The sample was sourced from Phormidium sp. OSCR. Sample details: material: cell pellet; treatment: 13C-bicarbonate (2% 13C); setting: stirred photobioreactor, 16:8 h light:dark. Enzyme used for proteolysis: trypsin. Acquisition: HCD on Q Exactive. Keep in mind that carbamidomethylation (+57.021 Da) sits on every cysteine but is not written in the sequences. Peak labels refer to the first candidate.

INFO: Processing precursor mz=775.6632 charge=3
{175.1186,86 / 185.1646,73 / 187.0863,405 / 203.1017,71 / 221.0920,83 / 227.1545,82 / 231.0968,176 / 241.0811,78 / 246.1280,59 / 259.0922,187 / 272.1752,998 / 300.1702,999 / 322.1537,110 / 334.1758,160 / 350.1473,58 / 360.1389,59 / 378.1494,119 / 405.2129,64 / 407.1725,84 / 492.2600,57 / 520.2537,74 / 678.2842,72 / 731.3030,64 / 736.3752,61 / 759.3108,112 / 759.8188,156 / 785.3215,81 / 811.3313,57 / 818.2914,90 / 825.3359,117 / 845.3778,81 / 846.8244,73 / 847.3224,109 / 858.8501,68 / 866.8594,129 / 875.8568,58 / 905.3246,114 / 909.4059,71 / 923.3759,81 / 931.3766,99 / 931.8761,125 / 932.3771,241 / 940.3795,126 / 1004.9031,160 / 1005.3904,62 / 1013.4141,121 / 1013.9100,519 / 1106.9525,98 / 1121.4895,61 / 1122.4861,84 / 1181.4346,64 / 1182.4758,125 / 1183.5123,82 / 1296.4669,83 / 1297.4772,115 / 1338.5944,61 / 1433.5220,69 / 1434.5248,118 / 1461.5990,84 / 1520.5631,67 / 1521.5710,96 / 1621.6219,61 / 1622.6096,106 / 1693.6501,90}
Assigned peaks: y(3) +TEE 378.1494; y(7) 818.2914; y(8) +S 905.3246; y(10) +FE 1181.4346; y(11) +D 1296.4669; y(12) +H 1433.5220; y(13) +S 1520.5631; y(15)++ +AT 846.8244; y(17)++ +GI 931.8761; y(18)++ +Y 1013.4141; b(2) +IW 300.1702; b(4) +YG 520.2537; y(2)-H2O 259.0922; y(3)-H2O 360.1389; a(2) 272.1752; a(4) 492.2600; int YGI 334.1758; int YGIA 405.2129; int WYG 407.1725; y(15)++ 13C 847.3224; y(17)++ 13C 932.3771; y(11) 13C 1297.4772; y(12) 13C 1434.5248; y(13) 13C 1521.5710
Sequence: IWYGIATSHDFESHDGMTEE (confidence 0.99)
Mods: none
Formula: C102H141N25O36S
Calculated monoisotopic mass: 2323.9692 Da
Precursor mass error: -0.6 ppm
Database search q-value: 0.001
Neutral mass: 2323.968 Da
Termini: one end was not made by the enzyme